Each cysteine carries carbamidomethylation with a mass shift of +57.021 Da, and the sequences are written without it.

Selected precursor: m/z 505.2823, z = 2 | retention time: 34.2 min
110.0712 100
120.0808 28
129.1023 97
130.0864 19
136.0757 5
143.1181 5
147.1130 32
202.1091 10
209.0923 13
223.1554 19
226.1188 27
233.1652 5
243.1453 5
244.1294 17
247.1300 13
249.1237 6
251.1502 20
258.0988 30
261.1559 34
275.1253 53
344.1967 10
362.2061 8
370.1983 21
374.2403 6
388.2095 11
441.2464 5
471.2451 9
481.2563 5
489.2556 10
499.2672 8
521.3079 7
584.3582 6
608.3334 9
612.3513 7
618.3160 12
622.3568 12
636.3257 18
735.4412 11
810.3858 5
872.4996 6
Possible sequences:
1) HHITFINK: 0.99
Modifications: none | Monoisotopic mass: 1008.5505 Da | Precursor error: -0.4 ppm | Bond coverage: 7 of 7 | Neutral mass: 1008.550 Da
Ion assignments: 147.1130 y1 +K, 261.1559 y2 +N, 374.2403 y3 +I, 521.3079 y4 +F, 622.3568 y5 +T, 735.4412 y6 +I, 872.4996 y7 +H, 275.1253 b2 +HH, 388.2095 b3 +I, 489.2556 b4 +T, 636.3257 b5 +F, 129.1023 y1-18, 130.0864 y1-17, 243.1453 y2-18, 244.1294 y2-17, 370.1983 b3-18, 471.2451 b4-18, 618.3160 b5-18, 247.1300 a2, 608.3334 a5, 223.1554 internal HI-28, 249.1237 internal TF, 251.1502 internal HI, 344.1967 internal ITF-18, 362.2061 internal ITF, 499.2672 internal HITF, 110.0712 immonium H, 120.0808 immonium F

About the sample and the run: Sample organism: Homo sapiens. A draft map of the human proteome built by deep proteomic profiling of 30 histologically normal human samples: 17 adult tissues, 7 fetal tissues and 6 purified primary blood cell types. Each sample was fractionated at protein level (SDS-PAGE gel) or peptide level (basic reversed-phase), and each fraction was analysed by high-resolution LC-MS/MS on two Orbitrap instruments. Experimental condition: clinical group: histologically normal; time: adult; material: heart; extract: basic reversed-phase peptide fractionation; method: basic reversed-phase fractionation, LTQ Orbitrap Elite; fraction: 16. Protease for the digest: trypsin. MS2 fragmentation method: HCD.